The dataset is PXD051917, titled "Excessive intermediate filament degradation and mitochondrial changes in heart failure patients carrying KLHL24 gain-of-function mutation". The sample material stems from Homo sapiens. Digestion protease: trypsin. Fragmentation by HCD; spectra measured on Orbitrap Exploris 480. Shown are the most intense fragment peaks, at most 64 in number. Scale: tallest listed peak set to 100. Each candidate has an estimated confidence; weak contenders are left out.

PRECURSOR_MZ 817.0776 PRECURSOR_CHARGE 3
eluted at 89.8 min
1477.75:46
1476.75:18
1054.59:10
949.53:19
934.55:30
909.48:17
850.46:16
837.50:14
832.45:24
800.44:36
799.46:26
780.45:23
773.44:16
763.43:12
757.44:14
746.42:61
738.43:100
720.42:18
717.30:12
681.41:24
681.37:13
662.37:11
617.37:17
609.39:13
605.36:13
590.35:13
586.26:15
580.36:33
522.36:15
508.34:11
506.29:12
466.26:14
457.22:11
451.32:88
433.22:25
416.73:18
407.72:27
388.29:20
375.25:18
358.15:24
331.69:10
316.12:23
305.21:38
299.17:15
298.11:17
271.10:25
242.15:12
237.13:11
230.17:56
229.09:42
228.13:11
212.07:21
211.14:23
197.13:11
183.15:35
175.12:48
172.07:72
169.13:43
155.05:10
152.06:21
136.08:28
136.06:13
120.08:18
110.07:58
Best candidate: NGGSPIIGYHVEMC[Carbamidomethyl]PVGTEK[TMTpro]
Match confidence: 90%
Modified residues: carbamidomethylation on C14 and a TMTpro tag on K20; Theoretical neutral mass: 2448.2102 Da; Precursor mass error: +0.3 ppm; Explained intensity: 41%; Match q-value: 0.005; Protein: Titin (TTN, Q8WZ42); Position in protein: 15238-15257; Species: Homo sapiens; Neutral mass: 2448.211 Da
Annotated peaks:
1477.75:46 <unassigned>
1476.75:18 <unassigned>
1054.59:10 <unassigned>
949.53:19 <unassigned>
934.55:30 <y6>
909.48:17 <unassigned>
850.46:16 <unassigned>
837.50:14 <y5>
832.45:24 <unassigned>
800.44:36 <unassigned>
799.46:26 <unassigned>
780.45:23 <unassigned>
773.44:16 <unassigned>
763.43:12 <unassigned>
757.44:14 <unassigned>
746.42:61 <unassigned>
738.43:100 <y4>
720.42:18 <y4-H2O>
717.30:12 <unassigned>
681.41:24 <y3>
681.37:13 <int PIIGYH>
662.37:11 <unassigned>
617.37:17 <unassigned>
609.39:13 <unassigned>
605.36:13 <unassigned>
590.35:13 <unassigned>
586.26:15 <unassigned>
580.36:33 <y2>
522.36:15 <unassigned>
508.34:11 <unassigned>
506.29:12 <unassigned>
466.26:14 <unassigned>
457.22:11 <int GYHV>
451.32:88 <y1>
433.22:25 <unassigned>
416.73:18 <unassigned>
407.72:27 <unassigned>
388.29:20 <unassigned>
375.25:18 <unassigned>
358.15:24 <int GYH>
331.69:10 <unassigned>
316.12:23 <b4>
305.21:38 <cleaved tag>
299.17:15 <unassigned>
298.11:17 <b4-H2O>
271.10:25 <unassigned>
242.15:12 <unassigned>
237.13:11 <unassigned>
230.17:56 <unassigned>
229.09:42 <b3>
228.13:11 <unassigned>
212.07:21 <b3-NH3>
211.14:23 <unassigned>
197.13:11 <unassigned>
183.15:35 <unassigned>
175.12:48 <unassigned>
172.07:72 <b2>
169.13:43 <unassigned>
155.05:10 <b2-NH3>
152.06:21 <unassigned>
136.08:28 <imm(Y)>
136.06:13 <unassigned>
120.08:18 <unassigned>
110.07:58 <imm(H)>